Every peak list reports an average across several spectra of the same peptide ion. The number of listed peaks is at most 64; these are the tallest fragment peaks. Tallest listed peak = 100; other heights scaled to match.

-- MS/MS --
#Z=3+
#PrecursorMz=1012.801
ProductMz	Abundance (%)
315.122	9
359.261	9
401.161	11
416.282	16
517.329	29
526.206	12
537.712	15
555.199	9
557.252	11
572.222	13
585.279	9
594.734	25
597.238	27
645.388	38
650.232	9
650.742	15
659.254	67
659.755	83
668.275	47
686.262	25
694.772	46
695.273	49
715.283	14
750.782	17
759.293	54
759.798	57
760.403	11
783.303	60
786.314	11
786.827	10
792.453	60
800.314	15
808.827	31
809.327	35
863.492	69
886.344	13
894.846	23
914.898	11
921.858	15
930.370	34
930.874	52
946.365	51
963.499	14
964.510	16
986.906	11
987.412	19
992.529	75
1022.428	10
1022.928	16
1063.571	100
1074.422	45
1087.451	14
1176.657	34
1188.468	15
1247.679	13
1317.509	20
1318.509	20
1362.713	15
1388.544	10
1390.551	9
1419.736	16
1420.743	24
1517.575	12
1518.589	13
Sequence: HLDC[Carbamidomethyl]AADYQN[Deamidated]EAEVGDALAEAFQTGLVK (confidence 0.98)
PTMs: carbamidomethylation on C4 and deamidation on N10 | Molecular formula: C130H198N34O48S | Calculated monoisotopic mass: 3035.3818 Da | Explained intensity: 70% | Order taken from the database: H1-C4, N10-E11, L26-K28
Ion assignments:
359.261 → y3
416.282 → y4
517.329 → y5
645.388 → y6
792.453 → y7
863.492 → y8
992.529 → y9
1063.571 → y10
1176.657 → y11
1247.679 → y12
1362.713 → y13
1419.736 → y14
526.206 → b4
597.238 → b5
668.275 → b6
783.303 → b7
946.365 → b8
1074.422 → b9
537.712 → b9++
1318.509 → b11
659.755 → b11++
695.273 → b12++
1518.589 → b13
759.798 → b13++
809.327 → b14++
930.874 → b17++
987.412 → b18++
1022.928 → b19++
1087.451 → b20++
650.742 → b11-H2O++
686.262 → b12-H2O++
750.782 → b13-H2O++
800.314 → b14-H2O++
886.344 → b16-H2O++
921.858 → b17-H2O++
401.161 → EVGD internal
1420.743 → y14 M+1

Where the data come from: Taxonomy: Zea mays. MS2 fragmentation method: CID.